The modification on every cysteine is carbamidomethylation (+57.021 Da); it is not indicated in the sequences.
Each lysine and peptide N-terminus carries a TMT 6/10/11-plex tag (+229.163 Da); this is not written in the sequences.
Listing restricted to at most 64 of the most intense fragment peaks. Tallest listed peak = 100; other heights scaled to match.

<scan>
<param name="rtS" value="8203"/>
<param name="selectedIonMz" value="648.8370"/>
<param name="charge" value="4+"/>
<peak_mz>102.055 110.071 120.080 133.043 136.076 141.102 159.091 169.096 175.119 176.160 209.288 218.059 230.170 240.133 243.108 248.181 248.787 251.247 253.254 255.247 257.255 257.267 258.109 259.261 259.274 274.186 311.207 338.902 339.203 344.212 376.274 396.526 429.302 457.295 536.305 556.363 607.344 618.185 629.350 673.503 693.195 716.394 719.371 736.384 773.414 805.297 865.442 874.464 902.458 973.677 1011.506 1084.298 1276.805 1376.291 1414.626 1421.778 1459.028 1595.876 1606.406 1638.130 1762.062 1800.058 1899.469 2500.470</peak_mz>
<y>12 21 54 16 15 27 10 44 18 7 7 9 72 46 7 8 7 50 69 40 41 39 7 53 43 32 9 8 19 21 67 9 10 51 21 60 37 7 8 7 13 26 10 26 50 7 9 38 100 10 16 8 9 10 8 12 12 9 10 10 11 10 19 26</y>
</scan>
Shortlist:
1) NLVCGEVPAAVNQFQEACK (0.99)
Modifications: only the fixed ones | Elemental formula: C106[13C]8H184N28[15N]2O34S2 | Calculated monoisotopic mass: 2591.3242 Da | Backbone bonds with an ion: 11 of 18 | Neutral mass: 2591.319 Da | Residues the ladder does not order: V7-Q13, F14-Q15
Assignments: 102.055: imm E, 120.080: imm F, 133.043: imm C(cam), 230.170: tag ion, 240.133: PAA internal, 339.203: VPAA internal, 344.212: b(1), 376.274: y(1), 429.302: a(2), 457.295: b(2), 536.305: y(2), 556.363: b(3), 607.344: y(3), 716.394: b(4), 736.384: y(4), 773.414: b(5), 874.464: a(6), 902.458: b(6), 1011.506: y(6)

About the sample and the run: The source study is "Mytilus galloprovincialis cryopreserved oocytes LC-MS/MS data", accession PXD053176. Sampled organism(s): Mytilus galloprovincialis. The protease used was trypsin. MS used: LTQ Orbitrap Elite.